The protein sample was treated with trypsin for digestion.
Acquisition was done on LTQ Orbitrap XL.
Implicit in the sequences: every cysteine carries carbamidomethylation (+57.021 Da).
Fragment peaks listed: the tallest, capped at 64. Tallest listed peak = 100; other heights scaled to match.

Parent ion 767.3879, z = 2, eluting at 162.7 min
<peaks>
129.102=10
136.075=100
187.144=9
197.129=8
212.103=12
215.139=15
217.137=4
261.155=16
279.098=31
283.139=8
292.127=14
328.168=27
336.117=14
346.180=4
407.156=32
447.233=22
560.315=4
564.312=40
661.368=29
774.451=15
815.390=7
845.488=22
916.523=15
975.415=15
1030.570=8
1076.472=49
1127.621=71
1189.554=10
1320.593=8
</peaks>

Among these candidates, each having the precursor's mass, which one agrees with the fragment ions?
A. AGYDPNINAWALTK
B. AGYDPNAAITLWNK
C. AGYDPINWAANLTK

B; AGYDPNAAITLWNK.

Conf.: very high, 99%
Matched peaks:
129.102,y1-H2O
136.075,immonium Y
212.103,int PN
261.155,y2
279.098,int YD
283.139,int PNA
292.127,b3
336.117,int GYD
407.156,b4
447.233,y3
560.315,y4
564.312,y10²⁺
661.368,y5
774.451,y6
845.488,y7
916.523,y8
1030.570,y9
1127.621,y10
Probable co-eluting peptide: ITMLTCYDATFAK, 2+, precursor 767.87. Ions: b2 215.139, b3 346.180, y7 815.390, y9 1076.472, y10 1189.554, y11 1320.593